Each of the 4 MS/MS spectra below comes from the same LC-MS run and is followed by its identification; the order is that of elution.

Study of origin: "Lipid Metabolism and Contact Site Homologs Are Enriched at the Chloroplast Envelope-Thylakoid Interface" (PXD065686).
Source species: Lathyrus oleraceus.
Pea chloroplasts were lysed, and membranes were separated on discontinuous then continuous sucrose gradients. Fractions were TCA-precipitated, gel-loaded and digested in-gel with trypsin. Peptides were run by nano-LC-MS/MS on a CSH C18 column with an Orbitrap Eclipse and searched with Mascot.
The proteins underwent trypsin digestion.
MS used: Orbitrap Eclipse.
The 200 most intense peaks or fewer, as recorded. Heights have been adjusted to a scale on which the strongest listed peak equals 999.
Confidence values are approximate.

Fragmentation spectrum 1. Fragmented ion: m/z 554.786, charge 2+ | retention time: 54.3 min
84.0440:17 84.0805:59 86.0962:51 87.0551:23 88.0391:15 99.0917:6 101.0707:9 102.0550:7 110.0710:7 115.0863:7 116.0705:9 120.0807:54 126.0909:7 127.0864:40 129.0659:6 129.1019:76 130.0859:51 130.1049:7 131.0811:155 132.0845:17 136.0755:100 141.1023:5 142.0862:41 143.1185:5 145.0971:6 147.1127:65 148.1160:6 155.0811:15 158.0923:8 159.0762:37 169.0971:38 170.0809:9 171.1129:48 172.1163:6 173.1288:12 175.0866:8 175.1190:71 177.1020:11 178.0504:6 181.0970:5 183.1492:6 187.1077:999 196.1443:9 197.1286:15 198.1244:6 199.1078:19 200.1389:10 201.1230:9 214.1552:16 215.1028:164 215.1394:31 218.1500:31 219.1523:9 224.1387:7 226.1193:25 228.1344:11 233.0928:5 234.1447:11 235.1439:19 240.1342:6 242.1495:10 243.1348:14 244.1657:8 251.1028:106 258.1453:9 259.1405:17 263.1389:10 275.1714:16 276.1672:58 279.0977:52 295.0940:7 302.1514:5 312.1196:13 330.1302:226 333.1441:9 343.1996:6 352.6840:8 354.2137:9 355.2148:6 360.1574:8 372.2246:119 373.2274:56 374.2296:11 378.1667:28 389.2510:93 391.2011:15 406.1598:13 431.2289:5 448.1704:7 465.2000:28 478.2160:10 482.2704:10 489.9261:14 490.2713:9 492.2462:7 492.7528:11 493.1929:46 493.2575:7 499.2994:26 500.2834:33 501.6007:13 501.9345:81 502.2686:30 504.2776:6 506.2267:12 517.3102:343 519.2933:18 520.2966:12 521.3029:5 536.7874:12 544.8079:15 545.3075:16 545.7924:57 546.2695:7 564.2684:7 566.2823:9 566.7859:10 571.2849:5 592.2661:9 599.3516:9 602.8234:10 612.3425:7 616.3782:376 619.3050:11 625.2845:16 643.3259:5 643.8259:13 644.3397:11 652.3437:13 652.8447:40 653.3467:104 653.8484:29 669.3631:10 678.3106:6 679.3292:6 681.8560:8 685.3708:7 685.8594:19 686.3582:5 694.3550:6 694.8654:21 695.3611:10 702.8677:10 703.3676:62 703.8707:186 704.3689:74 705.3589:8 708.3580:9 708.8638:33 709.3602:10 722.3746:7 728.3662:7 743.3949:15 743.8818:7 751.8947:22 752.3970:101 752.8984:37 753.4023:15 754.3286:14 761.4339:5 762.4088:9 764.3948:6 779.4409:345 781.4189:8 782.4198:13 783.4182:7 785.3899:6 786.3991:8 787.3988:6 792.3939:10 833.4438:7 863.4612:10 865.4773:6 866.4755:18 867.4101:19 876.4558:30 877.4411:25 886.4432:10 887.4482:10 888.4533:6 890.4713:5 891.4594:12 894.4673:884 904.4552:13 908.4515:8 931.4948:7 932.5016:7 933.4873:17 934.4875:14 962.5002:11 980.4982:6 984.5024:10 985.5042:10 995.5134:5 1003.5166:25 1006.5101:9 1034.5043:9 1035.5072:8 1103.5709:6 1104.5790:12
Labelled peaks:
84.0440 → immonium Q-NH3
86.0962 → immonium L/I
88.0391 → a1+
101.0707 → immonium Q
136.0755 → immonium Y
158.0923 → y1-NH3+
175.1190 → y1+
187.1077 → a2+
197.1286 → LT-H2O internal
200.1389 → VQ-CO internal
214.1552 → QL-CO internal
215.1028 → b2+
215.1394 → LT internal
228.1344 → VQ internal
235.1439 → YV-CO internal
242.1495 → QL internal
251.1028 → DY-CO internal
259.1405 → y2-NH3+
263.1389 → YV internal
276.1672 → y2+
279.0977 → DY internal
312.1196 → b3-H2O+
330.1302 → b3+
343.1996 → QLT internal
372.2246 → y3-NH3+
373.2274 → y3-NH3+ iso1
374.2296 → y3-NH3+ iso2
378.1667 → VDY internal
389.2510 → y3+
391.2011 → YVQ internal
465.2000 → a4+
493.1929 → b4+
499.2994 → y4-H2O+
500.2834 → y4-NH3+
506.2267 → DYVQ internal
517.3102 → y4+
546.2695 → precursor-NH3++
564.2684 → a5+
592.2661 → b5+
599.3516 → y5-NH3+
616.3782 → y5+
761.4339 → y6-H2O+
762.4088 → y6-NH3+
779.4409 → y6+
876.4558 → y7-H2O+
877.4411 → y7-NH3+
894.4673 → y7+
First choice: DVDYVQLTR 99%
Molecular formula: C48H77N13O17
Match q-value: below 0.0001
Organism: Pisum sativum

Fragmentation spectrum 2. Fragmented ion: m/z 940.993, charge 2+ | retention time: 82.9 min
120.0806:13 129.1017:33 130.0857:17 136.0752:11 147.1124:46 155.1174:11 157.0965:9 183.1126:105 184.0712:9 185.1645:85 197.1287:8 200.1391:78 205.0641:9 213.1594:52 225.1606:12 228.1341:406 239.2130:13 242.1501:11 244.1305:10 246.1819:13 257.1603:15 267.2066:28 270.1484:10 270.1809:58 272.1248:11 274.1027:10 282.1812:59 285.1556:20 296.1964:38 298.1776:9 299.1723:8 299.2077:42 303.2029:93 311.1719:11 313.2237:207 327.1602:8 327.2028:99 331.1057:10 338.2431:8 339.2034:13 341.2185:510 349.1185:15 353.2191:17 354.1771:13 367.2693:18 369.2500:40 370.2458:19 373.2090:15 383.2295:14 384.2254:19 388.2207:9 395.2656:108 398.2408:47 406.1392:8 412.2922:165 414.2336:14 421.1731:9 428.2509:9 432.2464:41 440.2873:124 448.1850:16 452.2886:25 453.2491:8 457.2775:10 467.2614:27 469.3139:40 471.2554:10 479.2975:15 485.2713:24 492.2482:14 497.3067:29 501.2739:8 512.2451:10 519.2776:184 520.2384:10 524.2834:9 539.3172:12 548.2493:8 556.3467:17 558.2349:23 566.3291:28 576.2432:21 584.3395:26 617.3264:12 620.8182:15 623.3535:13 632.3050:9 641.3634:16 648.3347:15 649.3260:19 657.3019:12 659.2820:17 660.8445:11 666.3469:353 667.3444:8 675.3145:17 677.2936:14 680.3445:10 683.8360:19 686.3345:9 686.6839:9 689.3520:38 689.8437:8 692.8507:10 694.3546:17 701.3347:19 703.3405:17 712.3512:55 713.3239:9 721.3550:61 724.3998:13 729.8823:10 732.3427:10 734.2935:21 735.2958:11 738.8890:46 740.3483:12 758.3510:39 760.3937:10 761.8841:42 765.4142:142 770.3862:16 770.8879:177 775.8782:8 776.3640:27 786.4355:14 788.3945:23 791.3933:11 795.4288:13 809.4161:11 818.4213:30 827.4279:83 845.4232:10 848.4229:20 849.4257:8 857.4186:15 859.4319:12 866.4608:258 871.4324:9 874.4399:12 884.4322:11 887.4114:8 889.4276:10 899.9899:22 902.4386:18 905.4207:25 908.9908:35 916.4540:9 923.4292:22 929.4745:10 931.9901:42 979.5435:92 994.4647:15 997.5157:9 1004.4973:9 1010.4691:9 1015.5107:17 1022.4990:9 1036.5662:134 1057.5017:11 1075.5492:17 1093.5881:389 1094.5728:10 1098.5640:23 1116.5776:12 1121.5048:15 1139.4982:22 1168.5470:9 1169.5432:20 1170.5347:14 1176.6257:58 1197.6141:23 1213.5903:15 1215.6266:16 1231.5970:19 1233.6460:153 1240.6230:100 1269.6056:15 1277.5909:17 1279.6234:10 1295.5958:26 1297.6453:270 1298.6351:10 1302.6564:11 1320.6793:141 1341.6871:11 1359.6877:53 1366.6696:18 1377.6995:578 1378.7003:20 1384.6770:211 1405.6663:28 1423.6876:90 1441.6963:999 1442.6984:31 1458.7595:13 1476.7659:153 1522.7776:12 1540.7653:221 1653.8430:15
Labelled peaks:
120.0806 → immonium F
129.1017 → y1-H2O+
130.0857 → y1-NH3+
147.1124 → y1+
157.0965 → GV internal
185.1645 → VL-CO internal
200.1391 → a3+
205.0641 → GM[+15.9949] internal
213.1594 → VL internal
228.1341 → b3+
244.1305 → VGS internal
246.1819 → y2+
270.1809 → GVL internal
274.1027 → SEG internal
303.2029 → y3+
313.2237 → a4+
341.2185 → b4+
349.1185 → GSGM[+15.9949] internal
369.2500 → GVLV internal
412.2922 → a5+
414.2336 → y4-H2O+
421.1731 → FSEG internal
432.2464 → y4+
440.2873 → b5+
469.3139 → a6+
479.2975 → b6-H2O+
497.3067 → b6+
519.2776 → y5+
556.3467 → a7+
566.3291 → b7-H2O+
584.3395 → b7+
617.3264 → y13-CH4SO++
620.8182 → y12++
623.3535 → b8-H2O+
641.3634 → b8+
648.3347 → y6-H2O+
649.3260 → y13++
666.3469 → y6+
667.3444 → y6+ iso1
683.8360 → y14-H2O++
689.3520 → y15-CH4SO++
712.3512 → y15-H2O++
721.3550 → y15++
724.3998 → b9-CH4SO+
738.8890 → y16-CH4SO++
761.8841 → y16-H2O++
765.4142 → y7+
770.3862 → b9-H2O+
770.8879 → y16++
788.3945 → b9+
795.4288 → y17-CH4SO++
818.4213 → y17-H2O++
827.4279 → y17++
845.4232 → b10+
866.4608 → y8+
874.4399 → a11+
884.4322 → b11-H2O+
902.4386 → b11+
908.9908 → precursor-CH4SO++
931.9901 → precursor-H2O++
979.5435 → y9+
997.5157 → b12-H2O+
1036.5662 → y10+
1093.5881 → y11+
1098.5640 → b13-H2O+
1116.5776 → b13+
1176.6257 → y12-CH4SO+
1233.6460 → y13-CH4SO+
1240.6230 → y12+
1279.6234 → y13-H2O+
1297.6453 → y13+
1320.6793 → y14-CH4SO+
1366.6696 → y14-H2O+
1377.6995 → y15-CH4SO+
1378.7003 → y15-CH4SO+ iso1
1384.6770 → y14+
1423.6876 → y15-H2O+
1441.6963 → y15+
1442.6984 → y15+ iso1
1476.7659 → y16-CH4SO+
1540.7653 → y16+
1653.8430 → y17+
First choice: AGVLVGSGM[+15.9949]GGLTVFSEGVK 99%
Molecular formula: C82H137N21O27S
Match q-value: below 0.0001
Organism: Pisum sativum

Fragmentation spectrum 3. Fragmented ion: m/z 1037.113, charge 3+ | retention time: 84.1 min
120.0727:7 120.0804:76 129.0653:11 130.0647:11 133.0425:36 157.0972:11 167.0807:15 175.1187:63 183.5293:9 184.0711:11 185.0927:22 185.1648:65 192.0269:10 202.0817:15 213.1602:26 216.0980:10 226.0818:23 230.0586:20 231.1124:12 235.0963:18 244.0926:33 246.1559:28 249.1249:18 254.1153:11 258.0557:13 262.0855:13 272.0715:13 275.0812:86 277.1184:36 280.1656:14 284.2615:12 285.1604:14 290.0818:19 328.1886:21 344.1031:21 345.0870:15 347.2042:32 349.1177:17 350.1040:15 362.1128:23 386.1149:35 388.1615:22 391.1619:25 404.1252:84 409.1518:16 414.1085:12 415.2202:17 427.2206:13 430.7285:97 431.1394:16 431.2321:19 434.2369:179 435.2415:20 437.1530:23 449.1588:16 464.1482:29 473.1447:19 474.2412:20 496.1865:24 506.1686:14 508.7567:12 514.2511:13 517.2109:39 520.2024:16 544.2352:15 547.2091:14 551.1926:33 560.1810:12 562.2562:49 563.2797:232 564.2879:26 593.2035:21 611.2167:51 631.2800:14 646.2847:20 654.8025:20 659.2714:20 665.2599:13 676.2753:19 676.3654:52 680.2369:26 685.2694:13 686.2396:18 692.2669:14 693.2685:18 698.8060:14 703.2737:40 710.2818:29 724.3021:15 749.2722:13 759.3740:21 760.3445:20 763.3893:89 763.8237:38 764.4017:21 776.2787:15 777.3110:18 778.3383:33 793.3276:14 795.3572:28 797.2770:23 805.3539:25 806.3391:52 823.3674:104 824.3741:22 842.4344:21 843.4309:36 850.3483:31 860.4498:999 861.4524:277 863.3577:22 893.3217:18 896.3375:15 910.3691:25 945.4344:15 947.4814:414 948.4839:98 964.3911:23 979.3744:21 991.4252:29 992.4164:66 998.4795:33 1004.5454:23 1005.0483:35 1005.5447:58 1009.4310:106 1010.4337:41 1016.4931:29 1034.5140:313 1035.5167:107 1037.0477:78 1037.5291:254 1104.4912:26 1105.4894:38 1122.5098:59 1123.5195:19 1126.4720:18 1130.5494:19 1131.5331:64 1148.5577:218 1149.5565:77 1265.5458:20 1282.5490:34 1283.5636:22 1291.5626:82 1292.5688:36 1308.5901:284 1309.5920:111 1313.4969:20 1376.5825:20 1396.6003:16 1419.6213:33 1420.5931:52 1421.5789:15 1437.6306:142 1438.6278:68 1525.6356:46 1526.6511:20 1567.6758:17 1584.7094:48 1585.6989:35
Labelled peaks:
120.0804 → immonium F
133.0425 → immonium C(cam)
157.0972 → SP-CO internal
167.0807 → SP-H2O internal
175.1187 → y1+
184.0711 → NS-H2O internal
185.0927 → SP internal
185.1648 → a2+
202.0817 → NS internal
213.1602 → b2+
216.0980 → NE-CO internal
226.0818 → NE-H2O internal
244.0926 → NE internal
246.1559 → y2+
249.1249 → EF-CO internal
262.0855 → M[+15.9949]N internal
272.0715 → EC[+57.0215]-H2O internal
275.0812 → C[+57.0215]N internal
277.1184 → EF internal
290.0818 → EC[+57.0215] internal
328.1886 → b3+
344.1031 → C[+57.0215]NS-H2O internal
347.2042 → y3+
349.1177 → SM[+15.9949]N internal
350.1040 → DSM[+15.9949] internal
362.1128 → C[+57.0215]NS internal
386.1149 → C[+57.0215]NE-H2O internal
391.1619 → NEF internal
404.1252 → C[+57.0215]NE internal
409.1518 → M[+15.9949]NF internal
415.2202 → b4+
427.2206 → PSIE internal
430.7285 → y8++
431.2321 → y8++ iso1
434.2369 → y4+
435.2415 → y4+ iso1
437.1530 → FEC[+57.0215] internal
464.1482 → DSM[+15.9949]N internal
474.2412 → y9++
496.1865 → SM[+15.9949]NF internal
508.7567 → y10-H2O++
514.2511 → PSIES internal
517.2109 → ELC[+57.0215]N internal
520.2024 → NEFE internal
551.1926 → C[+57.0215]NEF internal
562.2562 → b5+
563.2797 → y5+
564.2879 → y5+ iso1
646.2847 → y12-NH3++
654.8025 → y12++
659.2714 → b6-NH3+
676.3654 → y6+
759.3740 → b7-CH4SO+
763.3893 → y7+
805.3539 → b7-H2O+
806.3391 → b7-NH3+
823.3674 → b7+
824.3741 → b7+ iso1
842.4344 → y8-H2O+
843.4309 → y8-NH3+
860.4498 → y8+
861.4524 → y8+ iso1
863.3577 → b8-NH3+
945.4344 → b9-CH4SO+
947.4814 → y9+
948.4839 → y9+ iso1
991.4252 → b9-H2O+
1009.4310 → b9+
1010.4337 → b9+ iso1
1034.5140 → y10+
1035.5167 → y10+ iso1
1105.4894 → b10-NH3+
1122.5098 → b10+
1123.5195 → b10+ iso1
1130.5494 → y11-H2O+
1131.5331 → y11-NH3+
1148.5577 → y11+
1149.5565 → y11+ iso1
1265.5458 → y22-H2O++
1282.5490 → b11+
1291.5626 → y12-NH3+
1292.5688 → y12-NH3+ iso1
1308.5901 → y12+
1309.5920 → y12+ iso1
1396.6003 → b12+
1419.6213 → y13-H2O+
1420.5931 → y13-NH3+
1437.6306 → y13+
1438.6278 → y13+ iso1
1525.6356 → b13+
1526.6511 → b13+ iso1
1567.6758 → y14-NH3+
1584.7094 → y14+
First choice: IVDSM[+15.9949]NFGELC[+57.0215]NEFEC[+57.0215]NSSPSIESTAR 99%
Molecular formula: C127H197N35O50S3
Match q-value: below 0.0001
Organism: Pisum sativum

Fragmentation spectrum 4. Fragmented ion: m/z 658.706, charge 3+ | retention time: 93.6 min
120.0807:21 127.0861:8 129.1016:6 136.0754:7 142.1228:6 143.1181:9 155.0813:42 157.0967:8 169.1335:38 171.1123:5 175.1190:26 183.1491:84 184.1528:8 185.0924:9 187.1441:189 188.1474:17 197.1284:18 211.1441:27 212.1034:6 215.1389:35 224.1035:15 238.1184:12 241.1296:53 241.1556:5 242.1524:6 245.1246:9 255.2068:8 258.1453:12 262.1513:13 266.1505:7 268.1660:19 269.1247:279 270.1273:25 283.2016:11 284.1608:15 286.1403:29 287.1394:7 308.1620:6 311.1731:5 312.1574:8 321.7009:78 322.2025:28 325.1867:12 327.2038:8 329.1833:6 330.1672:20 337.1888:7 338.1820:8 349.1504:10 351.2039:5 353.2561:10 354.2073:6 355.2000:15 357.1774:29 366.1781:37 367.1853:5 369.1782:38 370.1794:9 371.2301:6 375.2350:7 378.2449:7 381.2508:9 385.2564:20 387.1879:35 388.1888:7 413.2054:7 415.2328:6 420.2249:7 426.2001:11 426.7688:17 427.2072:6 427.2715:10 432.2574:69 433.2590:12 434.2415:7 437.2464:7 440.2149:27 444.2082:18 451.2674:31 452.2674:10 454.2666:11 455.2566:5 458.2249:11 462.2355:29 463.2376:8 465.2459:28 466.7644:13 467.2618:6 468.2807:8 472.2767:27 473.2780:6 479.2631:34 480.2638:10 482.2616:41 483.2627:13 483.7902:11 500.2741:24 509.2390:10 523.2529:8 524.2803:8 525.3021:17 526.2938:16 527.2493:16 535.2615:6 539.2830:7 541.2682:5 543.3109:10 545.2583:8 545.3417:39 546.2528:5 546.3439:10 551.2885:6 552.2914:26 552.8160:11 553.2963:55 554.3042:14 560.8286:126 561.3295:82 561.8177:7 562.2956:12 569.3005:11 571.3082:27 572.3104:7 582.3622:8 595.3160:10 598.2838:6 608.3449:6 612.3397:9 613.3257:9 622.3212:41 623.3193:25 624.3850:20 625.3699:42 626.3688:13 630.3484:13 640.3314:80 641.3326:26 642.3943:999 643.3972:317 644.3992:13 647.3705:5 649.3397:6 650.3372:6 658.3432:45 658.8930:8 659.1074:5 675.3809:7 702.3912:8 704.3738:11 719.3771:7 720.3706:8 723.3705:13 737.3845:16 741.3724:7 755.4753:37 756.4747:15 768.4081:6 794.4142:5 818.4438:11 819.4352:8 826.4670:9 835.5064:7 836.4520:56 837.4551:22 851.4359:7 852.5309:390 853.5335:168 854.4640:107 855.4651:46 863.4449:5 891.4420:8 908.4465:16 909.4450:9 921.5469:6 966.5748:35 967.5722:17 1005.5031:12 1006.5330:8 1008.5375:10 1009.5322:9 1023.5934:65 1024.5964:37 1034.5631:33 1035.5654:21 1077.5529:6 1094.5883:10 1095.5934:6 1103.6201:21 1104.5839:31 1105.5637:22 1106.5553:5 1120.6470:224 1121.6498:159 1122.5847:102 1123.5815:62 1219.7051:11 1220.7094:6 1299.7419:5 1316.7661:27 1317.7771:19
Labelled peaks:
127.0861 → PG-CO internal
143.1181 → GL-CO internal
155.0813 → PG internal
157.0967 → SP-CO internal
171.1123 → GL internal
175.1190 → y1+
183.1491 → PL-CO internal
184.1528 → PL-CO internal iso1
185.0924 → SP internal
187.1441 → a2+
188.1474 → a2+ iso1
197.1284 → b2-H2O+
211.1441 → PL internal
212.1034 → NP internal
215.1389 → b2+
242.1524 → GLA internal
245.1246 → y2-NH3+
258.1453 → GLS internal
262.1513 → y2+
266.1505 → SPV-H2O internal
268.1660 → PLG internal
269.1247 → PGN internal
270.1273 → PGN internal iso1
284.1608 → SPV internal
286.1403 → IDG internal
312.1574 → b3-H2O+
321.7009 → y6++
322.2025 → y6++ iso1
325.1867 → NPL internal
329.1833 → GLAS internal
330.1672 → b3+
351.2039 → PVPG internal
355.2000 → ASPV internal
357.1774 → DGLA internal
366.1781 → PGNP internal
367.1853 → PGNP internal iso1
369.1782 → b4-H2O+
370.1794 → b4-H2O+ iso1
371.2301 → LGLS internal
375.2350 → y3+
378.2449 → y7++
381.2508 → LPLG internal
387.1879 → b4+
388.1888 → b4+ iso1
415.2328 → y4-NH3+
426.7688 → y8++
427.2715 → y8++ iso1
432.2574 → y4+
433.2590 → y4+ iso1
465.2459 → PVPGN internal
468.2807 → PLGLS internal
472.2767 → a5+
473.2780 → a5+ iso1
479.2631 → PGNPL internal
480.2638 → PGNPL internal iso1
482.2616 → b5-H2O+
483.2627 → b5-H2O+ iso1
483.7902 → y9++
500.2741 → b5+
543.3109 → a6+
545.3417 → y5+
546.3439 → y5+ iso1
553.2963 → b6-H2O+
554.3042 → b6-H2O+ iso1
560.8286 → y11++
561.3295 → y11++ iso1
562.2956 → PVPGNP internal
571.3082 → b6+
572.3104 → b6+ iso1
624.3850 → y6-H2O+
625.3699 → y6-NH3+
626.3688 → y6-NH3+ iso1
640.3314 → b7-H2O+
641.3326 → b7-H2O+ iso1
642.3943 → y6+
643.3972 → y6+ iso1
644.3992 → y6+ iso2
737.3845 → b8-H2O+
755.4753 → y7+
756.4747 → y7+ iso1
826.4670 → a9+
835.5064 → y8-NH3+
836.4520 → b9-H2O+
837.4551 → b9-H2O+ iso1
852.5309 → y8+
853.5335 → y8+ iso1
854.4640 → b9+
855.4651 → b9+ iso1
966.5748 → y9+
967.5722 → y9+ iso1
1008.5375 → b11+
1009.5322 → b11+ iso1
1023.5934 → y10+
1024.5964 → y10+ iso1
1094.5883 → a12+
1095.5934 → a12+ iso1
1103.6201 → y11-NH3+
1105.5637 → b12-NH3+
1120.6470 → y11+
1121.6498 → y11+ iso1
1122.5847 → b12+
1123.5815 → b12+ iso1
1299.7419 → y13-NH3+
1316.7661 → y13+
1317.7771 → y13+ iso1
First choice: TIDGLASPVPGNPLPLGLSR 99%
Molecular formula: C88H148N24O27
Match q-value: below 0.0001
Organism: Pisum sativum